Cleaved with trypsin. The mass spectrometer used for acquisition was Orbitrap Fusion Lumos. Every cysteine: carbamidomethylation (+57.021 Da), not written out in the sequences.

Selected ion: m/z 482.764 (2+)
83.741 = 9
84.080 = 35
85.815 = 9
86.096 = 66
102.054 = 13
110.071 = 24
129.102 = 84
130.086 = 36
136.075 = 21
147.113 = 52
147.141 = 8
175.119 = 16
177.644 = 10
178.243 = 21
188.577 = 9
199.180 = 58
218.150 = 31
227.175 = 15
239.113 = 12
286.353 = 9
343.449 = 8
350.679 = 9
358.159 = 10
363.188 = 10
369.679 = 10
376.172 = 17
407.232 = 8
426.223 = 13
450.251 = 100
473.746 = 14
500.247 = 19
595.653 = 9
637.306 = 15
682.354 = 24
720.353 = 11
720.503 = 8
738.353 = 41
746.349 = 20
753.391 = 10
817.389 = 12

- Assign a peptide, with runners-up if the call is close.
  LLTHHTDK (prob. 99%)

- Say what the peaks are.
  y1 147.113
y3 363.188
y4 500.247
y5 637.306
y6 738.353
y6++ 369.679
y7++ 426.223
b2 227.175
y1-H2O 129.102
y1-NH3 130.086
a2 199.180
int. TH 239.113
int. THH 376.172
immonium K-NH3 84.080
immonium L/I 86.096
immonium H 110.071

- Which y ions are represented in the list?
  y1, y3, y4, y5, y6 and y7.

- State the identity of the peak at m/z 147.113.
  mz=147.113; ion=y1; description=the last residue (K), charge 1+